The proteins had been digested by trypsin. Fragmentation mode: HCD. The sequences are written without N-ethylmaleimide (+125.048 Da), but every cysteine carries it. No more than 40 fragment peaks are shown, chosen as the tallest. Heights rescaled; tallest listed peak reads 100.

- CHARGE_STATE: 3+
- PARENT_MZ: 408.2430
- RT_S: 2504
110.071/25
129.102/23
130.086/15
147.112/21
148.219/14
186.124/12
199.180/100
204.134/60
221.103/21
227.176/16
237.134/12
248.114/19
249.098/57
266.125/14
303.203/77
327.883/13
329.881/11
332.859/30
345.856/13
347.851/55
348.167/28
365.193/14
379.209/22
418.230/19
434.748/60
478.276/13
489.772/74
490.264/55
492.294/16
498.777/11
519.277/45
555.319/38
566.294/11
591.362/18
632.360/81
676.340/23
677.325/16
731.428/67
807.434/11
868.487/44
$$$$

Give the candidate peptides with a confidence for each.
LIQHVLTDVGK
Reliability: very strong

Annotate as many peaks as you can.
147.112 = y1; 204.134 = y2; 303.203 = y3; 418.230 = y4; 519.277 = y5; 632.360 = y6; 731.428 = y7; 868.487 = y8; 434.748 = y8^2; 498.777 = y9^2; 555.319 = y10^2; 227.176 = b2; 492.294 = b4; 591.362 = b5; 129.102 = y1-18; 130.086 = y1-17; 186.124 = y2-18; 489.772 = y9-18^2; 490.264 = y9-17^2; 199.180 = a2; 237.134 = internal-HV; 266.125 = internal-QH; 365.193 = internal-QHV; 379.209 = internal-IQH; 478.276 = internal-IQHV; 110.071 = Imm-H

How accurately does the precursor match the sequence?
-0.8 ppm, based on a calculated m/z of 408.2433.

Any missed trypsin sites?
It has none.

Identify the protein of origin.
Serine/threonine-protein kinase TOR (Rt10032_c03g1473, A0A511KBZ6, Rhodotorula toruloides), residues 1783 to 1793 (other genes whose proteins hold it: 3).

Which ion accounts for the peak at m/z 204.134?
The peak at m/z 204.134 is the ion y2, which here means the last 2 residues (GK), charge 1+.